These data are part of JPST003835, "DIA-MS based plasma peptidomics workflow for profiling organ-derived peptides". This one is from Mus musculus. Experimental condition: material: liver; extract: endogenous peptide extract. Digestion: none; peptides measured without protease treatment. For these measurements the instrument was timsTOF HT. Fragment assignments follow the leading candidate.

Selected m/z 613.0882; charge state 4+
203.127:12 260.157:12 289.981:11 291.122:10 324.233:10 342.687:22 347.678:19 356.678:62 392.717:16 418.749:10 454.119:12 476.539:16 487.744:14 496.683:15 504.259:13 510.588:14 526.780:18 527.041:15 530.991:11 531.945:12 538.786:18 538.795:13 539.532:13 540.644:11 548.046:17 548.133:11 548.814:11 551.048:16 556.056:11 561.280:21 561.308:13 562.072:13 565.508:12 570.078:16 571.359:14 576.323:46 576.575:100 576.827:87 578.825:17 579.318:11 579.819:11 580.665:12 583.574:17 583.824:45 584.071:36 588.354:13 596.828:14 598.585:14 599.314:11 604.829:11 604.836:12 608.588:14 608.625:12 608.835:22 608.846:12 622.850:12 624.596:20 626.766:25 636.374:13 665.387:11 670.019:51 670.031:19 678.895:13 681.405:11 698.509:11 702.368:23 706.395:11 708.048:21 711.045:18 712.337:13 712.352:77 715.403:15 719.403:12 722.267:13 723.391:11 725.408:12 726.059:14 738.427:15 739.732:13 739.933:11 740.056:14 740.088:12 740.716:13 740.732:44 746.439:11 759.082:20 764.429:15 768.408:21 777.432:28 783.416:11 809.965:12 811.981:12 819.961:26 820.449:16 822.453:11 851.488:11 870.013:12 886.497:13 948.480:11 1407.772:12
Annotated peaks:
| m/z | ion |
|---|---|
| 347.678 | b6-18(2+) |
| 356.678 | b6(2+) |
| 487.744 | b8(2+) |
| 561.280 | b9(2+) |
| 608.588 | precursor-18(4+) |
| 608.835 | precursor-17(4+) |
| 636.374 | y11(2+) |
| 712.352 | b6 |
| 738.427 | y13(2+) |
| 739.732 | b19(3+) |
| 764.429 | y19(3+) |
| 777.432 | b20(3+) |
| 819.961 | y14(2+) |
Matches:
1) GTYRPHVYFGMKTRSPKPLLT (90%)
Chemical formula: C113H177N31O28S
Matched intensity: 18%
Bonds covered: 8 of 20
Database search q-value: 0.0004
Protein: Mannosyl-oligosaccharide glucosidase (Mogs, Q80UM7)
Protein's organism: Mus musculus
Measured neutral mass: 2448.324 Da